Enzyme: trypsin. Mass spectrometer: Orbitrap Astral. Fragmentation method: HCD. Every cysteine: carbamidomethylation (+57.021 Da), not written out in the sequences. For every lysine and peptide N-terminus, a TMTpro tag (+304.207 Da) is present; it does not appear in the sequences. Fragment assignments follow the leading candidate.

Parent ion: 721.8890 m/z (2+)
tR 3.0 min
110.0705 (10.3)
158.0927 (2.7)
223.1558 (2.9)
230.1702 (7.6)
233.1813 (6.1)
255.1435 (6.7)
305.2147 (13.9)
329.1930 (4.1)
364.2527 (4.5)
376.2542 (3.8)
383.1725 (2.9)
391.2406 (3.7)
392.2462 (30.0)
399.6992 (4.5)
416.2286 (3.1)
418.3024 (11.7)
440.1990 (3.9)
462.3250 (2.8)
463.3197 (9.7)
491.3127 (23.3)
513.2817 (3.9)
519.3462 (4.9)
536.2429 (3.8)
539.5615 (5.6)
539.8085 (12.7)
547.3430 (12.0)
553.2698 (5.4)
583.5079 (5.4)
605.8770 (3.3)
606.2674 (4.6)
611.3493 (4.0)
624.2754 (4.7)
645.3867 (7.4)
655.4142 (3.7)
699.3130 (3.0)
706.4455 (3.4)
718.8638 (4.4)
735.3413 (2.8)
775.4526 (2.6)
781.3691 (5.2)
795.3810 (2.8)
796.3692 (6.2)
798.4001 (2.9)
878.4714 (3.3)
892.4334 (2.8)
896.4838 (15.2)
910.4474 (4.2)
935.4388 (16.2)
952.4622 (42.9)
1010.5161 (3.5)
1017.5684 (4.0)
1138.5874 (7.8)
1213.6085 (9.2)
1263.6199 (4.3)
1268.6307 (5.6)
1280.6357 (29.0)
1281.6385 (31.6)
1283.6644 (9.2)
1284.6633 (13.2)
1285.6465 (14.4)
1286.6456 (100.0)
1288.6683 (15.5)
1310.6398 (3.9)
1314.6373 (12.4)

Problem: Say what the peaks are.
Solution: 158.0927: y1-NH3, 255.1435: y2-NH3, 305.2147: whole tag, 329.1930: y3, 364.2527: a1, 383.1725: internal-PGPM, 392.2462: b1, 399.6992: y8++, 416.2286: y4, 440.1990: internal-PGPMG, 463.3197: a2, 491.3127: b2, 513.2817: y5, 553.2698: y6-NH3, 645.3867: b4, 781.3691: y8-NH3, 798.4001: y8, 935.4388: y10-NH3, 952.4622: y10

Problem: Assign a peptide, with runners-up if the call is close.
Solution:
1. SVPGPMGPSGPR [99%]

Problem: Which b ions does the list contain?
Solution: b1, b2 and b4.

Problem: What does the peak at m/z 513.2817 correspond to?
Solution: m/z 513.2817 corresponds to y5, i.e. the last 5 residues (PSGPR), charge 1+.

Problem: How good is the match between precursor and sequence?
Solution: The mass error is -2.6 ppm, as the calculated m/z is 721.8909.